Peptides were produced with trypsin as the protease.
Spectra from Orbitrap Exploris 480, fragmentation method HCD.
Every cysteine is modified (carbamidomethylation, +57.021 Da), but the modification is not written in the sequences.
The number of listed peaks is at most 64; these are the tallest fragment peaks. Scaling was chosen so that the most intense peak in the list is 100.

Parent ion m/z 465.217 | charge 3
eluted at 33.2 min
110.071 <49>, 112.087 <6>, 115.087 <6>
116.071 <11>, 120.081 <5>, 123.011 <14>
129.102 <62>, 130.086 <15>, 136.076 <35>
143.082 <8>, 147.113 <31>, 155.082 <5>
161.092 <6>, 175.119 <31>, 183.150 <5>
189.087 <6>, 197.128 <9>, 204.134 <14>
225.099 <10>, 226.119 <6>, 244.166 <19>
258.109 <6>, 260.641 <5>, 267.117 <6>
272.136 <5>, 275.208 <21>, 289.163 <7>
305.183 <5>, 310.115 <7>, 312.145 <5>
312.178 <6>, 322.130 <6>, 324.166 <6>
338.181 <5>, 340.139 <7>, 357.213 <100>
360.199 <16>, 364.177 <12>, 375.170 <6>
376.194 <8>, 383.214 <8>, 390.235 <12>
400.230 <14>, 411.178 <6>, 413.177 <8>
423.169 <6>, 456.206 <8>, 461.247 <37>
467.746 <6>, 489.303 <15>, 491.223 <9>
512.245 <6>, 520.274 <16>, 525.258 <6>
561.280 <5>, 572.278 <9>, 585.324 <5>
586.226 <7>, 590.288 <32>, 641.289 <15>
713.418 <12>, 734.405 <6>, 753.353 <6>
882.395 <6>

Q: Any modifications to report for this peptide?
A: No, nothing to report.

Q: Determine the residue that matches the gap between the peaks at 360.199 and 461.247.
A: Spacing 101.048 -> threonine (T), residue mass 101.048.

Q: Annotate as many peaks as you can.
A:
175.12 → y1
289.16 → y2
360.20 → y3
461.25 → y4
590.29 → y5
753.35 → y6
882.40 → y7
189.09 → b2
413.18 → b4
512.25 → b5
641.29 → b6
272.14 → y2-17
572.28 → y5-18
258.11 → b3-18
312.15 → b6-18^2
161.09 → a2
324.17 → int SHV
110.07 → imm. H
112.09 → imm. R-17
136.08 → imm. Y

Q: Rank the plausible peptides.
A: STSHVEYETANR
Estimated confidence: 99%
Other possibilities: none in contention